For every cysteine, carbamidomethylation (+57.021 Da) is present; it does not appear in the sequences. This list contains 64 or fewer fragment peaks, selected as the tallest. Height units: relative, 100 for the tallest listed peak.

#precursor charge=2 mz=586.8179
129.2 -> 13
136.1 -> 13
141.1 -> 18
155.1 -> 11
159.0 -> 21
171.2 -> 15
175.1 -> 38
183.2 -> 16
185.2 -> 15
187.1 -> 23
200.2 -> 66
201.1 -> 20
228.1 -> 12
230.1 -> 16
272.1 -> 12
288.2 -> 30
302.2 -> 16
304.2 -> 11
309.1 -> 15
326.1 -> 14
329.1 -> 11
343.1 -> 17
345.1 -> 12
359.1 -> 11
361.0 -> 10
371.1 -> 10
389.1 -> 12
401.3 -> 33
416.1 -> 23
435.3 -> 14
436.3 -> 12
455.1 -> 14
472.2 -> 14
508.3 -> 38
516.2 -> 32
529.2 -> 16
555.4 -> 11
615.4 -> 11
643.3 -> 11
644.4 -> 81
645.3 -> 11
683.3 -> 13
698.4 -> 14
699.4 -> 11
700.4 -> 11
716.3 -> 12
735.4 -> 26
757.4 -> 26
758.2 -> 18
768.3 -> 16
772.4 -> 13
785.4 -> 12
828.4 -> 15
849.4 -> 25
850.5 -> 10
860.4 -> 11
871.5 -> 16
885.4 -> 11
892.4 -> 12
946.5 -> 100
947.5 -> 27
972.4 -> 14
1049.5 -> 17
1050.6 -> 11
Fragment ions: 159.0 a2 | 175.1 y1 | 187.1 b2 | 288.2 y2 | 302.2 b3 | 401.3 y3 | 416.1 b4 | 516.2 y4 | 529.2 b5 | 644.4 y5 | 645.3 y5 M+1 | 757.4 y6 | 772.4 b7 | 871.5 y7 | 885.4 b8
Peptide: DADNIKDILR
Conf.: 0.99
PTMs: none
Explained intensity: 31%
Backbone bonds with an ion: 8 of 9
Protein's organism: Trichodesmium erythraeum
Neutral mass: 1171.621 Da
Order not shown by the fragments: D1-A2

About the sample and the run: Source species: Trichodesmium erythraeum IMS101. Recorded for this sample: strain: IMS101. Digestion protease: trypsin. Run on Orbitrap Fusion. Expect fragment mass errors of up to 0.5 m/z.